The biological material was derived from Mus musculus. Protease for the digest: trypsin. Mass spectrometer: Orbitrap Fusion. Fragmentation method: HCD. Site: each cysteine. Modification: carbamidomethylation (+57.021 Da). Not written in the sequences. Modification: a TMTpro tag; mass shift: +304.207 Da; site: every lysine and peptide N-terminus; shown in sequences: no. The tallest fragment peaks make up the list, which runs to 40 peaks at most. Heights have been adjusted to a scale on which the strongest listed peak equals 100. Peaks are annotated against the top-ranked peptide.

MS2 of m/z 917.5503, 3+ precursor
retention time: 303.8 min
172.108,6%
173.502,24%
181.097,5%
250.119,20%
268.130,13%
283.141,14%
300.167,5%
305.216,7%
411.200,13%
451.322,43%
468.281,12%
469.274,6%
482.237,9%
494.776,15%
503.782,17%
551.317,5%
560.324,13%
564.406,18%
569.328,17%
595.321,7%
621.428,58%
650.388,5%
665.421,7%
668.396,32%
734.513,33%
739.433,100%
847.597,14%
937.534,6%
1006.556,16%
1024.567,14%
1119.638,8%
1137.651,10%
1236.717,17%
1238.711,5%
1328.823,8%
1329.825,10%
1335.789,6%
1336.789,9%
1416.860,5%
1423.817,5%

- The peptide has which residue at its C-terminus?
  Lysine, symbol K.

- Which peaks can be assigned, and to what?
  y1 +K = 451.322; y2 +L = 564.406; y3 +G = 621.428; y4 +L = 734.513; y5 +L = 847.597; y10 = 1328.823; b1 +Y = 468.281; b2 +T = 569.328; b3 +V = 668.396; b4 +A = 739.433; b6 +PT = 937.534; b7 +S = 1024.567; b8 +L = 1137.651; b9 +V = 1236.717; b10 +V = 1335.789; b2-H2O = 551.317; b3-H2O = 650.388; b7-H2O = 1006.556; b8-H2O = 1119.638; internal PGQ = 283.141; internal PGQQ = 411.200; internal PGQQA = 482.237; internal PGQQAL = 595.321; whole tag = 305.216; y10 M+1 = 1329.825; b10 M+1 = 1336.789

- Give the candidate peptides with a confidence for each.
  YTVAPTSLVVSPGQQALLGLK
ID confidence: 0.99

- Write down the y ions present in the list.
  y1, y2, y3, y4, y5 and y10.

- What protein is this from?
  Transmembrane protein 209 (Tmem209, Q8BRG8), residues 88 to 108.

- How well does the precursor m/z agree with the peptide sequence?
  Error in ppm: +1.9 (calculated m/z 917.5486).

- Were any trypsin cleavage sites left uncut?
  The peptide contains none.